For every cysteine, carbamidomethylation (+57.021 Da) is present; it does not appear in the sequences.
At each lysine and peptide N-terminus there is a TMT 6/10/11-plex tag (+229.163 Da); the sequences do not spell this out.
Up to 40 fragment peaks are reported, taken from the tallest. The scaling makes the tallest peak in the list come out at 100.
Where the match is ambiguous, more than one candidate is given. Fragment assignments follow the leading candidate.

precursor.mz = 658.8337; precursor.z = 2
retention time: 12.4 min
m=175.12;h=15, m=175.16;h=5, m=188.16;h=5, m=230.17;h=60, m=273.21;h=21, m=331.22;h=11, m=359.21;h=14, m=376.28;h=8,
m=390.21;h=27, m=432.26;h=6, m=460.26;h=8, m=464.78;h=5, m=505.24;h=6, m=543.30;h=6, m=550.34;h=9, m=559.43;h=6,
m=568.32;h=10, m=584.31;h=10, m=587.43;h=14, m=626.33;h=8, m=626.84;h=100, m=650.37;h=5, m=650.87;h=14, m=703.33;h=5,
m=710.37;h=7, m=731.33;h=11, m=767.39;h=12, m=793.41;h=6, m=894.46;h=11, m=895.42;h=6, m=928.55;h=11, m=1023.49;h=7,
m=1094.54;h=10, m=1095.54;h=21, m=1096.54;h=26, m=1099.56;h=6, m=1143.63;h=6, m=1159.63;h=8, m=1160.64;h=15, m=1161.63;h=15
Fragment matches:
m/z 376.28: y1 +K
m/z 550.34: y3 +SS
m/z 710.37: y4 +C
m/z 359.21: b1 +E
m/z 460.26: b2 +T
m/z 793.41: y5-CH4SO
m/z 894.46: y6-CH4SO
m/z 543.30: b3-CH4SO
m/z 703.33: b4-CH4SO
m/z 331.22: a1
m/z 432.26: a2
m/z 626.84: parent-CH4SO(2+)
m/z 230.17: whole tag
Proposed sequence: ETM[+15.9949]CSSK 90%
Modified residues: oxidation on M3; Elemental formula: C47[13C]8H95N11[15N]2O19S2; Calculated mass: 1315.6518 Da; Mass error: +0.8 ppm; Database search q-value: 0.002; From protein: Unconventional myosin-Ic (MYO1C, O00159); Location: 572-578; Protein's organism: Homo sapiens; Measured neutral mass: 1315.653 Da; Order not fixed by the main ion series: none

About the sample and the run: The sample material stems from Homo sapiens. The sample: run type: fraction series; material: synovial tissue; mixed groups: rheumatoid arthritis pools and osteoarthritis pools; extract: high pH reversed-phase peptide fraction. The protease used was trypsin. Precursors were fragmented using HCD; instrument: Q Exactive.